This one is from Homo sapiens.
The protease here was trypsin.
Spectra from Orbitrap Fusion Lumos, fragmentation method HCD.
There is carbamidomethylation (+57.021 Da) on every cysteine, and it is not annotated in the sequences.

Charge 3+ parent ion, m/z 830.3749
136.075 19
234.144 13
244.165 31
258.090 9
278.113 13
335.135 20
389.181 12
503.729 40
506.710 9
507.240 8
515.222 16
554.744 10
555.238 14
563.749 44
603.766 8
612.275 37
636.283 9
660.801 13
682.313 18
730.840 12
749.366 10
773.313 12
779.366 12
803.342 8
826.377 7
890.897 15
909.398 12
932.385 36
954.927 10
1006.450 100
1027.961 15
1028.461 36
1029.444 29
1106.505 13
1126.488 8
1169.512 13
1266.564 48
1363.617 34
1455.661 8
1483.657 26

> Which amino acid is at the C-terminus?
Lysine (K).

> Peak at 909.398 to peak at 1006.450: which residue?
A difference of 97.052 is observed; it matches proline (P), residue mass 97.053.

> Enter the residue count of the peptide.
Its length is 22 residues.

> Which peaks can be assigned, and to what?
234.144 (y2 +SK), 507.240 (y5 +TGD), 636.283 (y6 +E), 749.366 (y7 +I), 909.398 (y8 +C), 1006.450 (y9 +P), 503.729 (y9 2+), 1169.512 (y10 +Y), 1266.564 (y11 +P), 1363.617 (y12 +P), 682.313 (y12 2+), 730.840 (y13 2+ +P), 779.366 (y14 2+ +P), 803.342 (b7), 932.385 (b8 +E), 1029.444 (b9 +P), 515.222 (b9 2+), 1126.488 (b10 +P), 563.749 (b10 2+), 612.275 (b11 2+ +P), 660.801 (b12 2+ +P), 1483.657 (b13 +Y), 506.710 (b9-NH3 2+), 554.744 (b10-H2O 2+), 555.238 (b10-NH3 2+), 603.766 (b11-NH3 2+), 1455.661 (a13), 258.090 (int PC), 136.075 (immonium Y)

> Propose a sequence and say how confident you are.
DSSGNWREPPPPYPCIETGDSK
Confidence in the match: confident, 99%
Not ruled out: -

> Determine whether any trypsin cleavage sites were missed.
Missed sites: 1, after R7.

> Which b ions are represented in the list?
b7, b8, b9, b10, b11, b12 and b13.

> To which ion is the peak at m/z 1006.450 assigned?
It is y9 at m/z 1006.450: the last 9 residues (PCIETGDSK), charge 1+.

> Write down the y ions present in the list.
y2, y5, y6, y7, y8, y9, y10, y11, y12, y13 and y14.